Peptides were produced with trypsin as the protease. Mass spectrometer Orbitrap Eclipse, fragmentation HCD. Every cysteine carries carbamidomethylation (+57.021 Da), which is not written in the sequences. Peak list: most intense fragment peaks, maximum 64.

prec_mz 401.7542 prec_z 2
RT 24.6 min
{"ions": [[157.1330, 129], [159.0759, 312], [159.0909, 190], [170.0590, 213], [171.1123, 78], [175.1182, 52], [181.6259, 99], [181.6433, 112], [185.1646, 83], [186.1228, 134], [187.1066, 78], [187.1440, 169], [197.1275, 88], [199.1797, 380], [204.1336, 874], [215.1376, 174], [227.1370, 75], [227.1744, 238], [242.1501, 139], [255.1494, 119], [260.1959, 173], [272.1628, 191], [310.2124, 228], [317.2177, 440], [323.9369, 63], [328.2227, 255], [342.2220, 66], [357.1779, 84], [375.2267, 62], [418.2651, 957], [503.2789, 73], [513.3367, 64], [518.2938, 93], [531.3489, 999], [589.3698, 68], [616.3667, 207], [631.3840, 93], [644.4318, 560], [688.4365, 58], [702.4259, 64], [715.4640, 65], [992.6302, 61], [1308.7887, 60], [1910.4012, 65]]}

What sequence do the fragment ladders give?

Precursor neutral mass is 801.494 Da (m/z 401.7542, charge state 2+).

Here is the y series, read from the C-terminus and starting from water plus a proton (19.018):
y2 204.1336: +185.1158 = a gap (could be G + K, in either order)
y3 317.2177: +113.0841 = L/I
y4 418.2651: +101.0474 = T
y5 531.3489: +113.0838 = L/I
y6 644.4318: +113.0829 = L/I
y7 715.4640: +71.0322 = A
Beyond the last y ion, up to the whole peptide (MH+): 87.04 = S

b series from the N-terminal end, starting value H+ (1.007):
b2 159.0759: +158.0686 = a gap (could be A + S, or G + T, in either order)
b3 272.1628: +113.0869 = L/I

So far the sequence reads SALLTL[185.1158], with masses in place of the unread parts. L stands for leucine or isoleucine, which have the same mass.

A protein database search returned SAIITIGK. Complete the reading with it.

185.1158 Da is GK, whose residues add up to 185.116.
The whole peptide comes to 801.496 Da, against 801.494 measured.

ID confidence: 0.99
Peaks accounted for:
mz,ion
159.0759,b2
171.1123,int IG
186.1228,y2-H2O
187.1066,y2-NH3
187.1440,int IT-CO
197.1275,int IT-H2O
199.1797,int II-CO
204.1336,y2
215.1376,int IT
227.1744,int II
272.1628,b3
310.2124,int IIT-H2O
317.2177,y3
328.2227,int IIT
418.2651,y4
513.3367,y5-H2O
531.3489,y5
644.4318,y6
715.4640,y7